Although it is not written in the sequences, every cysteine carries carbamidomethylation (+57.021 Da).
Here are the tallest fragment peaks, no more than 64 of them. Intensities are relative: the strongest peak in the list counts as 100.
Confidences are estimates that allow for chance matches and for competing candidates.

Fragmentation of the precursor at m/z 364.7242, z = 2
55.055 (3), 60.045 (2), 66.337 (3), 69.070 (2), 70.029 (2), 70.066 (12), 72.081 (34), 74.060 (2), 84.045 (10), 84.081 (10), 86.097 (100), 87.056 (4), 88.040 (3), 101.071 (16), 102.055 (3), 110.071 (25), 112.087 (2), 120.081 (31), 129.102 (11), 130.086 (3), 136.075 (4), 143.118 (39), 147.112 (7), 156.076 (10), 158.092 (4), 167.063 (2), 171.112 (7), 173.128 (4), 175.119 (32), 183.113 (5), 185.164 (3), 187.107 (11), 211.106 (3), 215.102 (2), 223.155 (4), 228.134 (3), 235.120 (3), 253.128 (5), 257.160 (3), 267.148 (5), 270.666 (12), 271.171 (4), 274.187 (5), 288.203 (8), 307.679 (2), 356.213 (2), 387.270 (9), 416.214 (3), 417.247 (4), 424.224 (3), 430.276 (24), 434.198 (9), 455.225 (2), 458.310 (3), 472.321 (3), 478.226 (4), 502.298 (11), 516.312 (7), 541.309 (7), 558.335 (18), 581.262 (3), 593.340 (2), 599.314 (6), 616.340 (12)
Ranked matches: {"GLQGVVR": "70%", "GIQGVVR": "10%", "none of these": "20%"}
Mass alone cannot separate the I and L versions.
Peaks accounted for, taking the likeliest candidate:
m/z 86.10: imm. L/I
m/z 143.12: a2
m/z 72.08: imm. V
m/z 175.12: y1
m/z 430.28: y4
m/z 558.34: y5
m/z 101.07: imm. Q
m/z 84.05: imm. Q-NH3
m/z 171.11: b2
m/z 541.31: y5-NH3
m/z 274.19: y2
m/z 158.09: y1-NH3
m/z 257.16: y2-NH3
m/z 356.21: p-NH3^2
m/z 112.09: imm. R-NH3

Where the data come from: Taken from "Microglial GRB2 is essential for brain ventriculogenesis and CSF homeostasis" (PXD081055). The sample material stems from Mus musculus. Sample conditions: material: whole brain; genotype: wild type (Grb2 fl/fl control). Enzyme: trypsin. Which instrument and fragmentation? Q Exactive Plus and HCD.